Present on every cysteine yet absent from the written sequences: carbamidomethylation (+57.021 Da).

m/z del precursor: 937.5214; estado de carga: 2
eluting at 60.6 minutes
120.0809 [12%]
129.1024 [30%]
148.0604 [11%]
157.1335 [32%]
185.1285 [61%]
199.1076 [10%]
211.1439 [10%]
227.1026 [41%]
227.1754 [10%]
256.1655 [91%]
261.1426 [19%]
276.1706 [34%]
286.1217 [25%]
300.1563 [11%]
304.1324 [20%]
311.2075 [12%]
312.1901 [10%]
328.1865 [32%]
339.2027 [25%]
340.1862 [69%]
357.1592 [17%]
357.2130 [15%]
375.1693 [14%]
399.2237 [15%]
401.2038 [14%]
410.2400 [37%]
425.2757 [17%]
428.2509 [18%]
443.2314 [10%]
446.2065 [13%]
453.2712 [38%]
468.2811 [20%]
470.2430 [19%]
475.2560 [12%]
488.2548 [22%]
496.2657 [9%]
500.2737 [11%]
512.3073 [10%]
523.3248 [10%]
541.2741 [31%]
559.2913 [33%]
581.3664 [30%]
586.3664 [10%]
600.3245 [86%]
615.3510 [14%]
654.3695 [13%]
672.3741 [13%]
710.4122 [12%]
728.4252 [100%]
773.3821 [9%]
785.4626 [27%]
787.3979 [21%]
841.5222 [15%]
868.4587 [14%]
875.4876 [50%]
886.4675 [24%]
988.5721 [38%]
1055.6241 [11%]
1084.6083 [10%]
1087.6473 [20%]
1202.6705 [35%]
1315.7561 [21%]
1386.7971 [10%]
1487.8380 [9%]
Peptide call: ALAMTALDVIFKPELLE, probability 0.99
Molecular formula: C87H144N18O25S
Mass error: +0.6 ppm
Cleavages seen: 13 of 16
Organism: Homo sapiens
Order taken from the database: A1-L2, P13-L15
Marked peaks: y(6) 728.4252, b(3) 256.1655, y(5) 600.3245, internal PEL 340.1862, b(2) 185.1285, y(7) 875.4876, internal PE 227.1026, y(8) 988.5721, internal PELL 453.2712, y(10) 1202.6705, internal FK 276.1706, b(6) 559.2913, a(2) 157.1335, internal LDV 328.1865, b(6)-H2O 541.2741, internal AMT-H2O 286.1217, b(9) 886.4675, b(5) 488.2548, y(11) 1315.7561, b(8) 787.3979, y(9) 1087.6473, internal KPEL 468.2811, internal AMT 304.1324, y(2) 261.1426, b(5)-H2O 470.2430, internal ALDV 399.2237, internal AMTA 375.1693, b(9)-H2O 868.4587, internal TALD 401.2038, b(7) 672.3741, b(7)-H2O 654.3695, internal DVIF 475.2560, y(6)-H2O 710.4122, immonium F 120.0809, internal ALD 300.1563, y(1) 148.0604, y(12) 1386.7971, internal LL 227.1754, internal PE-CO 199.1076, y(13) 1487.8380

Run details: The origin of the sample is Homo sapiens. MS/MS fragmentation: HCD.